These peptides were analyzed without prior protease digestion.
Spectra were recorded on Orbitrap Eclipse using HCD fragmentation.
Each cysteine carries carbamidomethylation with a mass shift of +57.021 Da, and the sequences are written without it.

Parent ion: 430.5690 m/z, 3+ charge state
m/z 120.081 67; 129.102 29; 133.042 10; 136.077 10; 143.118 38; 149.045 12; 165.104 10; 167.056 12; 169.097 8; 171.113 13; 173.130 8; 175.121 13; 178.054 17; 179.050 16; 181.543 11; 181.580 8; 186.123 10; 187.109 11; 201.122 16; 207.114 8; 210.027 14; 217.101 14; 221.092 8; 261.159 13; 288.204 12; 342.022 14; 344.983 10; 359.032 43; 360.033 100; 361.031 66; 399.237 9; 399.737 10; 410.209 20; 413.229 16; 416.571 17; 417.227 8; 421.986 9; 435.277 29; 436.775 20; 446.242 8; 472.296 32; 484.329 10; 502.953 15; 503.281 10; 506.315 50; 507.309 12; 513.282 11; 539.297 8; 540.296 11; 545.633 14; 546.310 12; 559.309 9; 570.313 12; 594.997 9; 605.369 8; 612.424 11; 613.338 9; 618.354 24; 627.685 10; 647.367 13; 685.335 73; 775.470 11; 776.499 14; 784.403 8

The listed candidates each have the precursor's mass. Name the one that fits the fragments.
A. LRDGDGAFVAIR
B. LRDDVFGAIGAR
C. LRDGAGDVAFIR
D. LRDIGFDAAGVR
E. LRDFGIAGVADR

Option C. For the b and y ions, the match counts are 4 for A, 1 for B, 7 for C, 1 for D and 1 for E.

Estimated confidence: 99%
Matched peaks: immonium F = 120.08, y1 = 175.12, y2 = 288.20, y3 = 435.28, y4 = 506.32, b5 = 513.28, b6 = 570.31, b7 = 685.34, b8 = 784.40